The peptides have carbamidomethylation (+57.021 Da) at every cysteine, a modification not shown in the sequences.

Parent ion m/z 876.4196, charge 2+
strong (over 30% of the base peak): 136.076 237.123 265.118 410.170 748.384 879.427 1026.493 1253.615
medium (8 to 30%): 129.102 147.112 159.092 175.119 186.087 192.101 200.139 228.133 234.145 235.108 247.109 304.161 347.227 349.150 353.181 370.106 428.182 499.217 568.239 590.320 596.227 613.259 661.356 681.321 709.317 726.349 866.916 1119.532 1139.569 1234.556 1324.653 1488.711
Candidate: YTYANIFMSANELSK (prob. 0.99)
Chemical formula: C79H118N18O25S; Precursor error: +0.6 ppm; Bond coverage: 12 of 14; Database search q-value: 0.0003; Source protein: Acyl-CoA synthetase family member 3, mitochondrial (PSYICH_LOCUS14897, A0A9P0GLV9); Location: 58-72; Protein's organism: Psylliodes chrysocephalus; Order taken from the database: Y1-T2, N11-E12
Fragment assignments:
y9: 1026.493
imm Y: 136.076
b3-H2O: 410.170
a2: 237.123
y7: 748.384
y8: 879.427
y11: 1253.615
b2: 265.118
b2-H2O: 247.109
int YAN: 349.150
y12: 1324.653
y1-H2O: 129.102
y10: 1139.569
y2: 234.145
y6: 661.356
int NI-CO: 200.139
b6: 726.349
b5-NH3: 596.227
y5: 590.320
y1: 147.112
int NI: 228.133
b3: 428.182
int AN: 186.087
int YA: 235.108
y3: 347.227
b6-NH3: 709.317
b5: 613.259
b4: 499.217

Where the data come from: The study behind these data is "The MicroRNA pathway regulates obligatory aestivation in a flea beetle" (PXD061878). The sample originates from Psylliodes chrysocephalus. Sample conditions: material: whole body, adult females (pool of 4). Protease: trypsin. How were the spectra acquired? On Q Exactive, using HCD.